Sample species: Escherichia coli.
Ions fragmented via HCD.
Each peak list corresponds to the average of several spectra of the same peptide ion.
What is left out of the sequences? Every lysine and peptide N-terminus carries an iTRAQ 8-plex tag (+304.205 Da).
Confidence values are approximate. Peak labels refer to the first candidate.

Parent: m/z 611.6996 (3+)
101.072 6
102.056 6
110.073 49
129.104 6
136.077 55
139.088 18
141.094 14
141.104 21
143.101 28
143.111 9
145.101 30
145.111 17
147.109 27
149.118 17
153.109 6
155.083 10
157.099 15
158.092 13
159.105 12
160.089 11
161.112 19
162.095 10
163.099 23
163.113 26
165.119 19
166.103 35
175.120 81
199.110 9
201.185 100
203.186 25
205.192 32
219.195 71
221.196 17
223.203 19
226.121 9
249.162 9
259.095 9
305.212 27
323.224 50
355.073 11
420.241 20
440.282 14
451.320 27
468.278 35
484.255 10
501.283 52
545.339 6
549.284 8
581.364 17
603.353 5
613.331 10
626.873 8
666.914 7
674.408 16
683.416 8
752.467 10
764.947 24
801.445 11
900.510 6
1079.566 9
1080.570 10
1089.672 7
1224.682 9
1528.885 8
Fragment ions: 175.120 y(1); 501.283 y(5); 1089.672 y(8); 545.339 y(8)^2; 626.873 y(9)^2; 683.416 y(10)^2; 468.278 b(1); 581.364 b(2); 801.445 b(4); 900.510 b(5); 666.914 b(6)^2; 158.092 y(1)-NH3; 484.255 y(5)-NH3; 674.408 y(10)-H2O^2; 440.282 a(1); 226.121 internal PGA; 752.467 internal YGVK; 136.077 Imm-Y; 305.212 intact tag
Call: YLYGVKPGATR - 99%
Modifications: only the fixed ones; Calculated mass: 1832.0770 Da; Explained intensity: 30%; Order taken from the database: P7-T10